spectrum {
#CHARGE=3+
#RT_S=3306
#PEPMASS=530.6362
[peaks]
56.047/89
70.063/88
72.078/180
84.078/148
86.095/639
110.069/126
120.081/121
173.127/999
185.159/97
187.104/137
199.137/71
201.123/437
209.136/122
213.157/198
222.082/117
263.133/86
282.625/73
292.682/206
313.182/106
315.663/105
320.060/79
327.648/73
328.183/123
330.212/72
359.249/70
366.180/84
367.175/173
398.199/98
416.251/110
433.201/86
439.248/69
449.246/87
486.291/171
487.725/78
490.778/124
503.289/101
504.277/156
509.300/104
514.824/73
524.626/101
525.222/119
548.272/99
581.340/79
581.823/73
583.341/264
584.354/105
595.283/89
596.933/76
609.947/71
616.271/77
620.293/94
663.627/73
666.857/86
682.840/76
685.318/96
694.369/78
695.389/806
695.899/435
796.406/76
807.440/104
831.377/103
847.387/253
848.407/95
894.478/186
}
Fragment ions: a2 at 173.127; y12(2+) at 695.389; imm L/I at 86.095; b2 at 201.123; y5 at 583.341; b8 at 894.478; imm V at 72.078; y4 at 486.291; b9(2+) at 504.277; imm H at 110.069; VEV internal at 328.183; parent-H2O(3+) at 524.626; b7(2+) at 398.199; imm P at 70.063
Interpretation: SITQHVEVLPPLEK (probable, 90%)
Modifications: none
Chemical formula: C72H120N18O22
Calculated monoisotopic mass: 1588.8825 Da
Precursor error: +2.7 ppm
Share of listed intensity explained: 45%
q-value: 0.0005
Protein match: Shaggy-related protein kinase epsilon (L484_020526, W9SBA1)
Location: 1578-1591
Measured neutral mass: 1588.887 Da
Order not shown by the fragments: S1-I2, T3-E7, P11-K14

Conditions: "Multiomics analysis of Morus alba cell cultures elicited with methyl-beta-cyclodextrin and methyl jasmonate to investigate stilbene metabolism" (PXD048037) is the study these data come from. Taxon: Morus alba. Experimental condition: material: suspension culture cells; extract: total protein, phenol extraction, tryptic digest; treatment: control (unelicited); time: 72 h. Proteins were digested with trypsin. Precursors were fragmented using CID; instrument: 6550 iFunnel Q-TOF LC/MS.